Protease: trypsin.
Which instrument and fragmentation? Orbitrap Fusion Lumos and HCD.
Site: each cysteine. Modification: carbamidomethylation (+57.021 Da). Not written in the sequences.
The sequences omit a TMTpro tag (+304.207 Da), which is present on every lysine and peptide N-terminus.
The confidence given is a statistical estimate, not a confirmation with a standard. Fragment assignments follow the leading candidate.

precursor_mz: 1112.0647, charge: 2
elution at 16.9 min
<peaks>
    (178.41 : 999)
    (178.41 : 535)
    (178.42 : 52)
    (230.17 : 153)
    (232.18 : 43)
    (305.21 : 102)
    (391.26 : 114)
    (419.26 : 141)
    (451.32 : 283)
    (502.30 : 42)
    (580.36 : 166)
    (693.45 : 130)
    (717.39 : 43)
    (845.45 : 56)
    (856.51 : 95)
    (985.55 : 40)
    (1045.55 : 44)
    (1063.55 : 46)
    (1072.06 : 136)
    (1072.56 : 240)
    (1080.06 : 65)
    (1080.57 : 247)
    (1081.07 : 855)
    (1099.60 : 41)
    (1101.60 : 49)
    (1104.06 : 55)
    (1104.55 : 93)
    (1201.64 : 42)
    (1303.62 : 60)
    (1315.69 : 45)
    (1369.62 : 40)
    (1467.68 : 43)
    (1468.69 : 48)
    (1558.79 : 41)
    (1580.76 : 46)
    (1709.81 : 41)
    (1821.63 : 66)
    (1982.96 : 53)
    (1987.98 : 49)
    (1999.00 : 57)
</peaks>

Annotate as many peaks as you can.
451.32	y1 +K
580.36	y2 +E
693.45	y3 +L
856.51	y4 +Y
985.55	y5 +E
1099.60	y6 +N
419.26	b1 +N
502.30	b2-CH4SO
717.39	b4-CH4SO
845.45	b5-CH4SO
1303.62	b9-CH4SO
391.26	a1
1080.06	precursor-CH4SO 2+
305.21	intact tag

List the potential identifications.
NM[+15.9949]TNQNTNEYLEK
Estimated probability: 99%

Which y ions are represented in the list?
y1, y2, y3, y4, y5 and y6.

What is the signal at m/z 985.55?
m/z 985.55 = y5; the last 5 residues (EYLEK), charge 1+.

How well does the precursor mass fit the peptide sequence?
Theory gives m/z 1112.0640; the error is then +0.6 ppm.